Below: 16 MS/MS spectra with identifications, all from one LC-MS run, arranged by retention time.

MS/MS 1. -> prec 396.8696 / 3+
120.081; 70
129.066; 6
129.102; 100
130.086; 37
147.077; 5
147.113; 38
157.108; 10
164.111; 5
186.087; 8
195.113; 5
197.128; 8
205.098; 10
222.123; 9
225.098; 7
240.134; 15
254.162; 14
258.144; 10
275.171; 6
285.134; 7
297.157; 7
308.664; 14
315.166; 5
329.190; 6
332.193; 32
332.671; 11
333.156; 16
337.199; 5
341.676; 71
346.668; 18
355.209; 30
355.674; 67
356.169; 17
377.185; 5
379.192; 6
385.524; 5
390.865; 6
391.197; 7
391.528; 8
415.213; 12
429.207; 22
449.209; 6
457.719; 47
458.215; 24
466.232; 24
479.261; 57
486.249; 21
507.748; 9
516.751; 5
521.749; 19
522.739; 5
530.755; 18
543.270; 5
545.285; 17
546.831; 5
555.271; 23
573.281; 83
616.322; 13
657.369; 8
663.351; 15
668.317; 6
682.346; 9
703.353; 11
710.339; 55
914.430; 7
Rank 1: RPTMSHFGQK
Estimated confidence: confident
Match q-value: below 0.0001
Precursor neutral mass: 1187.587 Da
Order taken from the database: none
Annotated peaks:
120.081: imm. F
129.102: y1-H2O
130.086: y1-NH3
147.113: y1
186.087: int. GQ
205.098: int. FG
225.098: int. SH
240.134: y4²⁺
254.162: b2
258.144: y2-NH3
275.171: y2
285.134: int. HF
308.664: y5²⁺
315.166: y3-NH3
332.193: y3
333.156: int. FGQ
337.199: b3-H2O
346.668: b6-H2O²⁺
355.209: b3
355.674: b6²⁺
390.865: p-H2O³⁺
391.197: p-NH3³⁺
391.528: p-NH3³⁺ isotope
429.207: b7²⁺
449.209: b8-NH3²⁺
457.719: b8²⁺
479.261: y4
486.249: b4
507.748: y9-H2O²⁺
516.751: y9²⁺
521.749: b9²⁺
545.285: a5
555.271: b5-H2O
573.281: b5
616.322: y5
682.346: a6
703.353: y6
710.339: b6
914.430: b8

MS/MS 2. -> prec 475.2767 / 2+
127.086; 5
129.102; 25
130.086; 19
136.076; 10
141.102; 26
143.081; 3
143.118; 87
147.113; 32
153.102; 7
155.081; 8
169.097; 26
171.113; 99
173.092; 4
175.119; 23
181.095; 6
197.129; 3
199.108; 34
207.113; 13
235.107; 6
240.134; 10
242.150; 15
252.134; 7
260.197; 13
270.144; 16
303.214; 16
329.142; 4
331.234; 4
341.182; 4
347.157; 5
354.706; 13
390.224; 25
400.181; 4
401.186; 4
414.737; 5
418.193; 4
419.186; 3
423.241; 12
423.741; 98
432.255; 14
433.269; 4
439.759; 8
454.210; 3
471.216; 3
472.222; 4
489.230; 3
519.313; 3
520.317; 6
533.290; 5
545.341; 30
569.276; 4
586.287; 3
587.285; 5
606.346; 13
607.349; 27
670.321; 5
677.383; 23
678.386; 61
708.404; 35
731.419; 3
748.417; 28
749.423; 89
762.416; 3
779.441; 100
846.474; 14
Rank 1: AVAYLEKR
Estimated confidence: confident
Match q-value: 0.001
Precursor neutral mass: 948.539 Da
Order taken from the database: none
Annotated peaks:
136.076: imm. Y
143.118: a2
153.102: b2-H2O
171.113: b2
175.119: y1
207.113: int. AY-CO
235.107: int. AY
242.150: b3
303.214: y2
354.706: y5²⁺
390.224: y6²⁺
432.255: y3
439.759: y7²⁺
545.341: y4
708.404: y5
762.416: y6-NH3
779.441: y6

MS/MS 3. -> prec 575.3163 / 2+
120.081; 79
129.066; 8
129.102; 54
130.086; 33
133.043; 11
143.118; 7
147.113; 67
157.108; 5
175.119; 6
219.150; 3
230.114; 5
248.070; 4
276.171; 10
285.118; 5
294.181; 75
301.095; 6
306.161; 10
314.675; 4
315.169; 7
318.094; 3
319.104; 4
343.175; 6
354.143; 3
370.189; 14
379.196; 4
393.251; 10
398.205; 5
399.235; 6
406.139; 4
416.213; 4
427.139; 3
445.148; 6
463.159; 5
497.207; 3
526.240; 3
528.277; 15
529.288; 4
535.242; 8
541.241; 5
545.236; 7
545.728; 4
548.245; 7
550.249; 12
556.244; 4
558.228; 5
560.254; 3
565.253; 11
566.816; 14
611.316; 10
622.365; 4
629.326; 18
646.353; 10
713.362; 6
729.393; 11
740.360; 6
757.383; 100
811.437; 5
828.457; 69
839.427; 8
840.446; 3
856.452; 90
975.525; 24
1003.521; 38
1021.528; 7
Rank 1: RIEETQVFK
Estimated confidence: confident
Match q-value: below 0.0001
Precursor neutral mass: 1148.618 Da
Order taken from the database: R1-E3
Annotated peaks:
120.081: imm. F
129.102: y1-H2O
130.086: y1-NH3
147.113: y1
230.114: int. TQ
276.171: y2-H2O
294.181: y2
306.161: b5-H2O²⁺
315.169: b5²⁺
370.189: b6-H2O²⁺
379.196: b6²⁺
393.251: y3
399.235: b3
528.277: b4
611.316: b5-H2O
629.326: b5
729.393: a6
740.360: b6-NH3
757.383: b6
828.457: a7
839.427: b7-NH3
856.452: b7
975.525: a8
1003.521: b8

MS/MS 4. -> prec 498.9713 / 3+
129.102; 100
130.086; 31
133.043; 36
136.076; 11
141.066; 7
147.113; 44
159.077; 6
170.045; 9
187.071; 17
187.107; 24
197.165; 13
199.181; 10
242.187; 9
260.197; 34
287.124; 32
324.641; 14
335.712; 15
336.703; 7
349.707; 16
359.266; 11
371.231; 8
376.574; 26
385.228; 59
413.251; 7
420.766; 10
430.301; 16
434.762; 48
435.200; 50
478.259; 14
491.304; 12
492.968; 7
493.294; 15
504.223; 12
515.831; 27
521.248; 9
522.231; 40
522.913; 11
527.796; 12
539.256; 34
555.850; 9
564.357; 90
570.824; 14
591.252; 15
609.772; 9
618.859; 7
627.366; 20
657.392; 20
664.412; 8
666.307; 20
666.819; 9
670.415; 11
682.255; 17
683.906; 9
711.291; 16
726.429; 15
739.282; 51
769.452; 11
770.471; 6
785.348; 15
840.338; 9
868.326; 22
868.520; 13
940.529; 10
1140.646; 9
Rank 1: KLLSLDVSHNKLK
Estimated confidence: confident
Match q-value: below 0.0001
Precursor neutral mass: 1493.892 Da
Order taken from the database: S4-L5, S8-K11
Annotated peaks:
129.102: y1-H2O
130.086: y1-NH3
147.113: y1
242.187: b2
260.197: y2
335.712: b6²⁺
413.251: y7²⁺
492.968: p-H2O³⁺
493.294: p-NH3³⁺
570.824: y10²⁺
618.859: y11-NH3²⁺
627.366: y11²⁺
670.415: b6
683.906: y12²⁺
726.429: y6
940.529: y8
1140.646: y10

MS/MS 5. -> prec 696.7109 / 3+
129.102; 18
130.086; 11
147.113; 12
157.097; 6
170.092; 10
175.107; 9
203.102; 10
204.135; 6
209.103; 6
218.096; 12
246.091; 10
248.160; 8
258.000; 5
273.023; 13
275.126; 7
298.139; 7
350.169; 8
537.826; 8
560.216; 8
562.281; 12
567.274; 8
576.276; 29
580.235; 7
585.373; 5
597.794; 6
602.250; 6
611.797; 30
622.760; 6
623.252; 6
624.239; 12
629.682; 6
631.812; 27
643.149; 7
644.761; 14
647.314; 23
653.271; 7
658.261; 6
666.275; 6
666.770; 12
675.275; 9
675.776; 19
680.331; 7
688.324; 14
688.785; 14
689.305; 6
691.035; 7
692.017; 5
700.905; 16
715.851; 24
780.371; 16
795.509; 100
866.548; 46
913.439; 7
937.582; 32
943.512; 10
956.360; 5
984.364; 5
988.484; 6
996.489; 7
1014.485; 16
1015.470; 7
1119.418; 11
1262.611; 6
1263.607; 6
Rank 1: TTGGNKEPGATHAAPLSPILR
Estimated confidence: fairly confident
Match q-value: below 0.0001
Precursor neutral mass: 2087.111 Da
Order taken from the database: G3-E7, P8-A10, P15-L16, S17-R21
Annotated peaks:
175.107: a2
203.102: b2
209.103: int. HA
537.826: y10²⁺
567.274: b12-H2O²⁺
576.276: b12²⁺
585.373: y5
611.797: b13²⁺
647.314: b14²⁺
688.324: b7
691.035: p-NH3³⁺
700.905: y14²⁺
795.509: y7
866.548: y8
913.439: b10
937.582: y9
943.512: y19²⁺
1014.485: b11

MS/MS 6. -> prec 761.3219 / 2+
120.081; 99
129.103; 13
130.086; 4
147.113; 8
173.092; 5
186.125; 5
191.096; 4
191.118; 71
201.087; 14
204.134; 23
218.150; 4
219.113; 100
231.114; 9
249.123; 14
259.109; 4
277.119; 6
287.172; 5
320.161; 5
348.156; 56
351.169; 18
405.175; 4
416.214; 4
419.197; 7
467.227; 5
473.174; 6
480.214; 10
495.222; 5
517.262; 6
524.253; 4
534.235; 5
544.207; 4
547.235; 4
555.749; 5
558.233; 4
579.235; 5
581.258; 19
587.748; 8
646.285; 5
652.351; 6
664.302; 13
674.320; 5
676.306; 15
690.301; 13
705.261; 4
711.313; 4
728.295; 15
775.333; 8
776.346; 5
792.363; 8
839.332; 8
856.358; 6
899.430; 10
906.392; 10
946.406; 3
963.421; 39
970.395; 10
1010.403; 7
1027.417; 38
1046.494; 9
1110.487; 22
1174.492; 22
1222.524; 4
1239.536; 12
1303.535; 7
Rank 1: FAEFGNQM(ox)TEM(ox)GK
Estimated confidence: confident
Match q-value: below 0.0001
Precursor neutral mass: 1520.629 Da
Order taken from the database: F1-A2
Annotated peaks:
120.081: imm. F
129.103: y1-H2O
130.086: y1-NH3
147.113: y1
173.092: int. AE-CO
186.125: y2-H2O
191.118: a2
201.087: int. AE
204.134: y2
219.113: b2
249.123: int. EF-CO
259.109: int. EF-H2O
277.119: int. EF
287.172: y3-CH4SO
320.161: a3
348.156: b3
351.169: y3
405.175: int. AEFG
416.214: y4-CH4SO
467.227: a4
480.214: y4
495.222: b4
517.262: y5-CH4SO
534.235: b5-H2O
555.749: y10-CH4SO²⁺
579.235: y10-NH3²⁺
581.258: y5
587.748: y10²⁺
664.302: y6-CH4SO
728.295: y6
839.332: y7-NH3
856.358: y7
963.421: y9-CH4SO
970.395: y8
1027.417: y9
1110.487: y10-CH4SO
1174.492: y10
1239.536: y11-CH4SO
1303.535: y11

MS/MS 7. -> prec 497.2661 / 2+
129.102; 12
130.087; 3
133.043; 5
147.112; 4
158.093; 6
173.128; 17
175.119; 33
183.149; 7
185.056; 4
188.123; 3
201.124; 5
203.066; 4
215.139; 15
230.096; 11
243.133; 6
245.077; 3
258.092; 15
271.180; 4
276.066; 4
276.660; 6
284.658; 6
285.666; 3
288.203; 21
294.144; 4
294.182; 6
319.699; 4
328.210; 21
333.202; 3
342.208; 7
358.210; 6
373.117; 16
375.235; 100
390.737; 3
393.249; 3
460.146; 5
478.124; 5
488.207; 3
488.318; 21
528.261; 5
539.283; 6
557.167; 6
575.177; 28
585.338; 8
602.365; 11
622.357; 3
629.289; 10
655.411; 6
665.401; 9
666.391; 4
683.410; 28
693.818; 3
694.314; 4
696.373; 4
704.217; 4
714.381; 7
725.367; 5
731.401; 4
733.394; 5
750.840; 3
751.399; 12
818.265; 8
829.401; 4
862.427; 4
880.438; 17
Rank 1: IEETQVFK
Estimated confidence: fairly confident
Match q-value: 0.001
Precursor neutral mass: 992.518 Da
Order taken from the database: T4-Q5
Annotated peaks:
129.102: y1-H2O
130.087: y1-NH3
147.112: y1
215.139: a2
243.133: b2
294.182: y2
393.249: y3
622.357: y5
733.394: y6-H2O
751.399: y6
829.401: b7-H2O
862.427: y7-H2O
880.438: y7

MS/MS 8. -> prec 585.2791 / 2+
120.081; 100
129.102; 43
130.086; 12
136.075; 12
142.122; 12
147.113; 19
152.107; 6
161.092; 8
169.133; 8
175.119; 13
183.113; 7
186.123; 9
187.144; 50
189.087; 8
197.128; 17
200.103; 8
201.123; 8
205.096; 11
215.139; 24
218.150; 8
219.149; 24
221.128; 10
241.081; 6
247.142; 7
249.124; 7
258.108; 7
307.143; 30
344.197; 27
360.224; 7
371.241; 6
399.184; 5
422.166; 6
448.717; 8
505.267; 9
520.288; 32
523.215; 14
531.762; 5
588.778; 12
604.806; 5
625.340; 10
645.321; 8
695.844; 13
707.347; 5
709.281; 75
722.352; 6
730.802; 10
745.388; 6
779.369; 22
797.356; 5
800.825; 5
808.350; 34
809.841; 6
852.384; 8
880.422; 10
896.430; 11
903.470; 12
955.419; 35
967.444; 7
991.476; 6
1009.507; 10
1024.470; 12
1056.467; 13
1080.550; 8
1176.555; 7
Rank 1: LTFVGETDC(cam)K
Estimated confidence: confident
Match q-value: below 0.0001
Precursor neutral mass: 1168.544 Da
Order taken from the database: G5-E6
Annotated peaks:
120.081: imm. F
129.102: y1-H2O
130.086: y1-NH3
147.113: y1
187.144: a2
197.128: b2-H2O
215.139: b2
219.149: int. FV-CO
221.128: int. TF-CO
247.142: int. FV
249.124: int. TF
307.143: y2
344.197: b3-H2O
422.166: y3
523.215: y4
709.281: y6
808.350: y7
955.419: y8
1056.467: y9
Further peaks fit a co-eluting peptide: FGSTGSDPTFR (2+, m/z 586.27): y1 175.119, b2 205.096, y4 520.288, y7 779.369, y9 967.444, y10 1024.470

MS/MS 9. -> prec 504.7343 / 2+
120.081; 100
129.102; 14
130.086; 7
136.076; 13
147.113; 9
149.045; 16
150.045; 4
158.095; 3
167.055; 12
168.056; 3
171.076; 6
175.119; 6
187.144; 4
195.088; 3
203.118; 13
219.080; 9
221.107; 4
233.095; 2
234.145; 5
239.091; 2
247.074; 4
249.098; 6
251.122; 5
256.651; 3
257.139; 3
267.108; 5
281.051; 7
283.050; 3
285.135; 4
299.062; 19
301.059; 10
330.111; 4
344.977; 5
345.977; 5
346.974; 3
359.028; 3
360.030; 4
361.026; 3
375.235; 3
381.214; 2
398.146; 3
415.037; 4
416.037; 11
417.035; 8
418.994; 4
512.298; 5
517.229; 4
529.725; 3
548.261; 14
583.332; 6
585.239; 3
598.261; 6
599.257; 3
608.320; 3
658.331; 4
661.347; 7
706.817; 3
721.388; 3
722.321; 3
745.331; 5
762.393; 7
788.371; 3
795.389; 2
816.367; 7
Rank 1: DMTLGANMR
Estimated confidence: fairly confident
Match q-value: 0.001
Precursor neutral mass: 1007.454 Da
Order taken from the database: D1-M2, G5-M8
Annotated peaks:
175.119: y1
219.080: a2
247.074: b2
330.111: b3-H2O
548.261: y5
661.347: y6
762.393: y7

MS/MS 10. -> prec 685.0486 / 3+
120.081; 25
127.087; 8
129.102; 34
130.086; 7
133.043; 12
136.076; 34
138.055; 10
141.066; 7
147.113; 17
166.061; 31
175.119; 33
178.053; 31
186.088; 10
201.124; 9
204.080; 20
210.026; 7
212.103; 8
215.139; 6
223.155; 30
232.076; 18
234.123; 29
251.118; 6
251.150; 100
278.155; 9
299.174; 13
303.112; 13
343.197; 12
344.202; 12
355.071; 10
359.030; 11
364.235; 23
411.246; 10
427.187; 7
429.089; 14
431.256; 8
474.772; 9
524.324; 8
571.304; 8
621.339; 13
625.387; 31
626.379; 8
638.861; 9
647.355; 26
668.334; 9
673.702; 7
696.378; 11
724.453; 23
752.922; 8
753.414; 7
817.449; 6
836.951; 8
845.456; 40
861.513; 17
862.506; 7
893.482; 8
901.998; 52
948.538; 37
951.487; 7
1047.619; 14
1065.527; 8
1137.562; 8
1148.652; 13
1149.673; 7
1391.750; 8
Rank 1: LHLGQLDQTVSHVTLHVR
Estimated confidence: confident
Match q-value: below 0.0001
Precursor neutral mass: 2052.124 Da
Order taken from the database: G4-Q5, H16-V17
Annotated peaks:
175.119: y1
186.088: int. GQ
201.124: int. TV
215.139: int. TL
223.155: a2
251.150: b2
299.174: int. LGQ
364.235: b3
411.246: y3
431.256: y7²⁺
474.772: y8²⁺
524.324: y4
625.387: y5
638.861: y11²⁺
647.355: y17³⁺
696.378: y12²⁺
724.453: y6
752.922: y13²⁺
836.951: y15-NH3²⁺
845.456: y15²⁺
861.513: y7
893.482: y16-NH3²⁺
901.998: y16²⁺
948.538: y8
1047.619: y9
1148.652: y10
1391.750: y12

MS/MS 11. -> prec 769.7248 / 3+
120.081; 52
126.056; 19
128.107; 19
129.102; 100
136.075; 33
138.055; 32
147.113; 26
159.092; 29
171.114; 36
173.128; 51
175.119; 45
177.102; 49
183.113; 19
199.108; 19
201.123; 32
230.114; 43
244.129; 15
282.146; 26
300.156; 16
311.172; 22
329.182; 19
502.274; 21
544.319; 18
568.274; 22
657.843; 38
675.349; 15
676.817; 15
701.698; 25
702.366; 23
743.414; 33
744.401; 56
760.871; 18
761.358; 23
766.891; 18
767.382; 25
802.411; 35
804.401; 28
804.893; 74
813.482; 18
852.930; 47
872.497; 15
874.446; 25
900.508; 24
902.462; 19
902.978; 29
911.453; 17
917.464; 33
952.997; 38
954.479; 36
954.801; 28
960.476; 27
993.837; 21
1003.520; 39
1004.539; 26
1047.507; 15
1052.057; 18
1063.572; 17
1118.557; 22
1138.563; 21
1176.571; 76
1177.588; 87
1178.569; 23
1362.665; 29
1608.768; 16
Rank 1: GFPTTVTAAVSVPSNREPEGYK
Estimated confidence: fairly confident
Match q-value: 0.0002
Precursor neutral mass: 2306.153 Da
Order taken from the database: G1-F2, A9-V10, S11-V12, P13-Y21
Annotated peaks:
120.081: imm. F
129.102: y1-H2O
136.075: imm. Y
147.113: y1
177.102: a2
244.129: int. TAA
282.146: int. PTT-H2O
300.156: int. PTT
329.182: int. AAVS
701.698: y20³⁺
766.891: y14²⁺
802.411: y15²⁺
852.930: y16²⁺
902.462: y17²⁺
952.997: y18²⁺
1003.520: y19²⁺
1052.057: y20²⁺
1176.571: y10
1362.665: y12

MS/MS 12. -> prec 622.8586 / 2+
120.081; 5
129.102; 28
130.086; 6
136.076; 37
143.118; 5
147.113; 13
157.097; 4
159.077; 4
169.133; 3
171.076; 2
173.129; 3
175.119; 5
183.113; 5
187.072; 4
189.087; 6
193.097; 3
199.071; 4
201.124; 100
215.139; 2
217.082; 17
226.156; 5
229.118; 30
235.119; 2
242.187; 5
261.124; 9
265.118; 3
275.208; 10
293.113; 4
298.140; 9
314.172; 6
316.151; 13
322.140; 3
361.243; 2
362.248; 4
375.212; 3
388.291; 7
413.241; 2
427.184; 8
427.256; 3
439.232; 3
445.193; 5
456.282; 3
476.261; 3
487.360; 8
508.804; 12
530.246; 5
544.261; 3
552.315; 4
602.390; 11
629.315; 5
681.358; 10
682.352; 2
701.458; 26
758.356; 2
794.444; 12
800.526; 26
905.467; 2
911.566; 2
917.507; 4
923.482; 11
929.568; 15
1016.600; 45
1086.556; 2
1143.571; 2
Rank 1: DLSEVVDVLKK
Estimated confidence: confident
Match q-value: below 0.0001
Precursor neutral mass: 1243.703 Da
Order taken from the database: D1-L2
Annotated peaks:
129.102: y1-H2O
130.086: y1-NH3
147.113: y1
189.087: int. SE-CO
199.071: int. SE-H2O
201.124: a2
217.082: int. SE
229.118: b2
242.187: int. LK
275.208: y2
298.140: b3-H2O
314.172: int. VVD
316.151: b3
388.291: y3
413.241: int. VVDV
427.184: b4-H2O
427.256: int. VDVL
445.193: b4
456.282: y8-H2O²⁺
487.360: y4
508.804: y9²⁺
544.261: b5
602.390: y5
701.458: y6
758.356: b7
800.526: y7
929.568: y8
1016.600: y9

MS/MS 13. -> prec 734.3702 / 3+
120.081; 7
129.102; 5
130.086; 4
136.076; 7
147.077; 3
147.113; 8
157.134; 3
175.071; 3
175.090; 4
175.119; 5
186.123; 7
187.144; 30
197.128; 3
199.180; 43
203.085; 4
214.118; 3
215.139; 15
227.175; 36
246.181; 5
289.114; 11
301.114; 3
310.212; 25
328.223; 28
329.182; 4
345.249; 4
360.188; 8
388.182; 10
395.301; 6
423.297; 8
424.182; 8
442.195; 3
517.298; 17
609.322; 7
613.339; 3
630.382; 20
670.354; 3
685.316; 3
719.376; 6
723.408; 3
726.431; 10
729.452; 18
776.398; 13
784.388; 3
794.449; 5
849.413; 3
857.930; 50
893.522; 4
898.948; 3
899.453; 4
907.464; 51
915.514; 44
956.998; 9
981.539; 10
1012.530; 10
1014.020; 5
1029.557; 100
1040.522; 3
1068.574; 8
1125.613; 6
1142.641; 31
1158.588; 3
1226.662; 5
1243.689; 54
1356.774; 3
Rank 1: SSNVVYNYVNSISNSLRER
Estimated confidence: fairly confident
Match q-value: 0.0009
Precursor neutral mass: 2200.089 Da
Order taken from the database: Y8-E18
Annotated peaks:
136.076: imm. Y
147.077: a2
175.071: b2
175.119: y1
289.114: b3
360.188: a4
388.182: b4
719.376: y12²⁺
776.398: y13²⁺
849.413: y14-NH3²⁺
857.930: y14²⁺
898.948: y15-NH3²⁺
899.453: y15-NH3²⁺ isotope
907.464: y15²⁺
956.998: y16²⁺
1014.020: y17²⁺
1158.588: y10-NH3

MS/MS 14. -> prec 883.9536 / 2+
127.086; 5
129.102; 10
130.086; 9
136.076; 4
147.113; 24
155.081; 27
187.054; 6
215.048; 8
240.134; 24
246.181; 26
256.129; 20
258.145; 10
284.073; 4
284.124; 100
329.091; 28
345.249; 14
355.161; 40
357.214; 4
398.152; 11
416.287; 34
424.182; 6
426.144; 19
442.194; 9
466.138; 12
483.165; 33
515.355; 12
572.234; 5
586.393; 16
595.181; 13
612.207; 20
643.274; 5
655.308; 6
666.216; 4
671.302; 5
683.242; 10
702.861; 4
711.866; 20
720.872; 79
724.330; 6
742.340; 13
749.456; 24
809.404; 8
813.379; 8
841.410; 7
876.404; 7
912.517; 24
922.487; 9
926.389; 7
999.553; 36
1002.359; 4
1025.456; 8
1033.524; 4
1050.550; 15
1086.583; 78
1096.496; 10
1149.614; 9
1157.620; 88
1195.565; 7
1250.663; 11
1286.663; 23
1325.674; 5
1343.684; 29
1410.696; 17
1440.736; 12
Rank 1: GSLVC(cam)TVQIDEASFIK
Estimated confidence: fairly confident
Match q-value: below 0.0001
Precursor neutral mass: 1765.893 Da
Order taken from the database: G1-L3, D10-I15
Annotated peaks:
129.102: y1-H2O
130.086: y1-NH3
147.113: y1
240.134: b3-H2O
258.145: b3
357.214: b4
809.404: y7
922.487: y8
1033.524: y9-NH3
1050.550: y9
1149.614: y10
1250.663: y11
1410.696: y12

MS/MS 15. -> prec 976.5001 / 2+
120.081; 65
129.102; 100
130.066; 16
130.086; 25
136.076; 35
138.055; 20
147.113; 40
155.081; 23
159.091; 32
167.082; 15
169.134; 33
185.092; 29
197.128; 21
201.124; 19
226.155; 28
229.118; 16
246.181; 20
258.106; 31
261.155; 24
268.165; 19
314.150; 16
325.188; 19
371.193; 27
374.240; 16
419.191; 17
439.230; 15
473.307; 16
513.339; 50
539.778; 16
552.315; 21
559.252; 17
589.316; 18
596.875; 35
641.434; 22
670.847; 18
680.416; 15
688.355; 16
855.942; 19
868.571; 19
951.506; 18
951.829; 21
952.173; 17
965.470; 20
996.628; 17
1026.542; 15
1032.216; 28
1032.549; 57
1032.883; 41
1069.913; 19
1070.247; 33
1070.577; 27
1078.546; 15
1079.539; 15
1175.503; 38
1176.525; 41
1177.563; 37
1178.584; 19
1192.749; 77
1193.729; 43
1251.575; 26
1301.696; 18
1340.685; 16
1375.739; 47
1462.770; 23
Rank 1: GTPSFSPANGYWTIVLNK
Estimated confidence: fairly confident
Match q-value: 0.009
Precursor neutral mass: 1950.986 Da
Order taken from the database: G1-F5, P7-I14
Annotated peaks:
120.081: imm. F
129.102: y1-H2O
130.086: y1-NH3
136.076: imm. Y
147.113: y1
159.091: imm. W
261.155: y2
374.240: y3
473.307: y4
559.252: b6-H2O
1375.739: y12
1462.770: y13

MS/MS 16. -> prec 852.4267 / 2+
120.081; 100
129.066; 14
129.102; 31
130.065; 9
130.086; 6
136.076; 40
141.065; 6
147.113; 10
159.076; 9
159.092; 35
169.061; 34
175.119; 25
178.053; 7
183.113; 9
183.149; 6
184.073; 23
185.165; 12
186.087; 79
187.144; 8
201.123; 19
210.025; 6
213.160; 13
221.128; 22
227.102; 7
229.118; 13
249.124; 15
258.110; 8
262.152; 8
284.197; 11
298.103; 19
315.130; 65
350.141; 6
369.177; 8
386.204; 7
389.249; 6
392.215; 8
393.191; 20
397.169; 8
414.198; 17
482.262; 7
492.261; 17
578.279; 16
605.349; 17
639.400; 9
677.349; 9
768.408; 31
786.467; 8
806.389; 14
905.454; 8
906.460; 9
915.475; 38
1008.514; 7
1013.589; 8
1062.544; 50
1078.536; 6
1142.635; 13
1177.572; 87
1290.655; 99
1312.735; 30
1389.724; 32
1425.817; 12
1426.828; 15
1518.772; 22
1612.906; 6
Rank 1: GQEVLDFFYLVMSR
Estimated confidence: confident
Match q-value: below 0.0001
Precursor neutral mass: 1702.839 Da
Order taken from the database: G1-Q2
Annotated peaks:
120.081: imm. F
136.076: imm. Y
169.061: b2-NH3
175.119: y1
185.165: int. VL-CO
186.087: b2
201.123: int. EV-CO
213.160: int. VL
229.118: int. EV
258.110: int. QE
262.152: y2
298.103: b3-NH3
315.130: b3
386.204: a4
393.191: y3
397.169: b4-NH3
414.198: b4
492.261: y4
605.349: y5
768.408: y6
915.475: y7
1062.544: y8
1177.572: y9
1290.655: y10
1389.724: y11
1518.772: y12
Further peaks fit a co-eluting peptide: TGFGSAAGEYWLGLENLFHLTLR (3+, m/z 851.44): b2 159.076, y3 389.249, y6 786.467, y8 1013.589, y9 1142.635, y11 1312.735, y12 1425.817

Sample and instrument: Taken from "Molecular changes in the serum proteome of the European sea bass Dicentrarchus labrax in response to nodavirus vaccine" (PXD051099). The sample is from Dicentrarchus labrax. Peptides were produced with trypsin as the protease. Acquired on Orbitrap Exploris 480.